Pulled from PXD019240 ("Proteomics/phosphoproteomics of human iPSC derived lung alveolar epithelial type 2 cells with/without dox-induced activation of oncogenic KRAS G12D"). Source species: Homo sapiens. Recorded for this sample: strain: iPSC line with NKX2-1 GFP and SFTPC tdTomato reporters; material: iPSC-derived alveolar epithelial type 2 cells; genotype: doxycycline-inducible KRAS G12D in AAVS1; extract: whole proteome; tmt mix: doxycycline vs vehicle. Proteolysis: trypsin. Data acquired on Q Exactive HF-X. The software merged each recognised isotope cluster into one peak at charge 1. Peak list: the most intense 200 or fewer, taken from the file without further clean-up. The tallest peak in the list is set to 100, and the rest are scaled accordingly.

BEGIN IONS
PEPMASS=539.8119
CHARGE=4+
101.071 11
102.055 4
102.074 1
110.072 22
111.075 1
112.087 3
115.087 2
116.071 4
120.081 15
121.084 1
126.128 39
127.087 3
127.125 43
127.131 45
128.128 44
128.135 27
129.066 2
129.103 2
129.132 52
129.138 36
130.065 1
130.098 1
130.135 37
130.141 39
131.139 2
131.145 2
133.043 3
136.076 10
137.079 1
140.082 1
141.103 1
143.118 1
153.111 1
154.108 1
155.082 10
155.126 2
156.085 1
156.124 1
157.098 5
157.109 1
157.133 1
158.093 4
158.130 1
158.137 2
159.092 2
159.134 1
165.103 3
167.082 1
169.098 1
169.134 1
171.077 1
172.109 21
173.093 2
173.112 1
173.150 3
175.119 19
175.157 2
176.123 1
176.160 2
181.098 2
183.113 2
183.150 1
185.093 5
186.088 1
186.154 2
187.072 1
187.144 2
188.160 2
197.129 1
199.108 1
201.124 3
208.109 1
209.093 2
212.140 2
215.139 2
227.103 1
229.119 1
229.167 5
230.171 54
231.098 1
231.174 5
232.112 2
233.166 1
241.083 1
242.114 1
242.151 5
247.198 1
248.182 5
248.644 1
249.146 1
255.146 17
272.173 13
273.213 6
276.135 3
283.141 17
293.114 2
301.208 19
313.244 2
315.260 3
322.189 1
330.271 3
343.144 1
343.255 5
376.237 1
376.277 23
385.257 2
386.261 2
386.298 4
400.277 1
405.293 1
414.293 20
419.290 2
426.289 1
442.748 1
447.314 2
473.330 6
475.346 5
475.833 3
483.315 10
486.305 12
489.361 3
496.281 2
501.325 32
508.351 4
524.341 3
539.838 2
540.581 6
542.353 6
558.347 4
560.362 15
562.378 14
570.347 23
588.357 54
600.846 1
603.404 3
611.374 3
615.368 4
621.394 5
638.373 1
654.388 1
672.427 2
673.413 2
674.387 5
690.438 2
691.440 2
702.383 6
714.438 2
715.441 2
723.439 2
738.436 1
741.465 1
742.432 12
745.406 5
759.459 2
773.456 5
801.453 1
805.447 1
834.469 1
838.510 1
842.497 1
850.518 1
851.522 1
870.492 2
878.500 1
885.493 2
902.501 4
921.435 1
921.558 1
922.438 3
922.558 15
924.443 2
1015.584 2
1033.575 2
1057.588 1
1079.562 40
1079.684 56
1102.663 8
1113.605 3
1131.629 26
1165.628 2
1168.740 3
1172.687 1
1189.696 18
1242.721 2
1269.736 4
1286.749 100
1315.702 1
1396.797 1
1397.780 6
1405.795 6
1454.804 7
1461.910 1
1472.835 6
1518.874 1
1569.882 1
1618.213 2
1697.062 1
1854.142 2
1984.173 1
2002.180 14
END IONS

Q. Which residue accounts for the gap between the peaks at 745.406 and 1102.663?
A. They sit 357.257 apart, and that matches lysine (K) with a TMT 6/10/11-plex tag (residue mass 357.258).

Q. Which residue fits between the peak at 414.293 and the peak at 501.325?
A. The separation is 87.032, consistent with serine (S) at residue mass 87.032.

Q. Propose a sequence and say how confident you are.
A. [TMT6plex]-ALSSPGQPSK[TMT6plex]C[Carbamidomethyl]VTIPR (firm)

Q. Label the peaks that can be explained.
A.
| m/z | ion |
|---|---|
| 101.071 | Q immonium |
| 102.074 | Q immonium+i |
| 112.087 | R-NH3 immonium |
| 126.128 | tag reporter |
| 127.087 | internal PG-CO |
| 127.125 | tag reporter |
| 127.131 | tag reporter |
| 128.128 | tag reporter |
| 128.135 | tag reporter |
| 129.132 | tag reporter |
| 129.138 | tag reporter |
| 130.135 | tag reporter |
| 130.141 | tag reporter |
| 131.139 | tag reporter |
| 131.145 | tag reporter |
| 133.043 | C(cam) immonium |
| 155.082 | internal PG |
| 156.085 | internal PG+i |
| 157.098 | internal SP-CO |
| 157.109 | y1-H2O |
| 158.093 | y1-NH3 |
| 167.082 | internal SP-H2O |
| 175.119 | y1 |
| 176.123 | y1+i |
| 183.113 | internal LS-H2O |
| 185.093 | internal SP |
| 186.088 | internal GQ |
| 187.144 | internal TI-CO |
| 197.129 | internal TI-H2O |
| 201.124 | internal LS |
| 215.139 | internal TI |
| 230.171 | whole tag |
| 231.174 | whole tag+i |
| 242.114 | internal SPG |
| 255.146 | y2-NH3 |
| 272.173 | y2 |
| 273.213 | a1 |
| 283.141 | internal PGQ |
| 301.208 | b1 |
| 385.257 | y3 |
| 386.298 | a2 |
| 414.293 | b2 |
| 473.330 | a3 |
| 483.315 | b3-H2O |
| 486.305 | y4 |
| 501.325 | b3 |
| 524.341 | internal PSK[TMT6plex]-H2O |
| 542.353 | internal PSK[TMT6plex] |
| 560.362 | a4 |
| 570.347 | b4-H2O |
| 588.357 | b4 |
| 702.383 | internal PSK[TMT6plex]C[Carbamidomethyl] |
| 714.438 | a6 |
| 742.432 | b6 |
| 745.406 | y6 |
| 801.453 | internal PSK[TMT6plex]C[Carbamidomethyl]V |
| 842.497 | a7 |
| 870.492 | b7 |
| 902.501 | internal PSK[TMT6plex]C[Carbamidomethyl]VT |
| 1102.663 | y7 |
| 1189.696 | y8 |
| 1286.749 | y9 |
| 1396.797 | y10-H2O |
| 1397.780 | y10-NH3 |
| 1454.804 | y11-NH3 |

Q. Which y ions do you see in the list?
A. y1, y2, y3, y4, y6, y7, y8 and y9.